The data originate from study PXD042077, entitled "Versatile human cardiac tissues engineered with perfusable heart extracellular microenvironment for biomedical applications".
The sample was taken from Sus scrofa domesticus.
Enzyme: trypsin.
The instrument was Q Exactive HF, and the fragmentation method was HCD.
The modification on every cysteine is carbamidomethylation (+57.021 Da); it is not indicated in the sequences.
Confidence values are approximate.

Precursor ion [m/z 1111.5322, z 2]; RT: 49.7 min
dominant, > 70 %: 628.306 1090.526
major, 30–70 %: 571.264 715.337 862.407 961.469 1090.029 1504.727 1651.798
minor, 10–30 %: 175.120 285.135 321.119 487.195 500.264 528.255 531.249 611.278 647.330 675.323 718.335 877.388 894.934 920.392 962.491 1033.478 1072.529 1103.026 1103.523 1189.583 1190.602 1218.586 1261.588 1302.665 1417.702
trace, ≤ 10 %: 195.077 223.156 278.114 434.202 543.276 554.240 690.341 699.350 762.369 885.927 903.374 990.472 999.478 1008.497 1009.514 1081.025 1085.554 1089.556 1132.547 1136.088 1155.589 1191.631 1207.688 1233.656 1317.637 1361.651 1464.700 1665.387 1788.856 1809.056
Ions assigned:
y_1 +R	175.120
y_5	531.249
y_6 +P	628.306
y_7 +S	715.337
y_8 +F	862.407
y_9 +V	961.469
y_10 +E	1090.526
y_11 +V	1189.583
y_12 +L	1302.665
y_13 +D	1417.702
y_14 +S	1504.727
y_15 +F	1651.798
y_19(2+)	1008.497
b_3 +(carb)-YGG	321.119
b_4 +L	434.202
b_5 +H	571.264
b_6 +F	718.335
b_8 +SD	920.392
b_9 +L	1033.478
b_10 +V	1132.547
b_11 +E	1261.588
b_16	1788.856
b_16(2+)	894.934
y_6-17	611.278
y_19-18(2+)	999.478
b_16-18(2+)	885.927
a_6	690.341
p-17(2+)	1103.026
int. HF	285.135
int. HFSD	487.195
p-17(2+) isotope	1103.523
Ranked matches:
- (carb)-YGGLHFSDLVEVFSPPGSDR | 0.85
Modified residues: carbamylation on the N-terminus
Molecular formula: C100H144N26O32
Monoisotopic mass: 2221.0440 Da
Precursor mass error: +2.6 ppm
Matched intensity: 70%
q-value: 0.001
Precursor neutral mass: 2221.050 Da
Order not shown by the fragments: G17-D19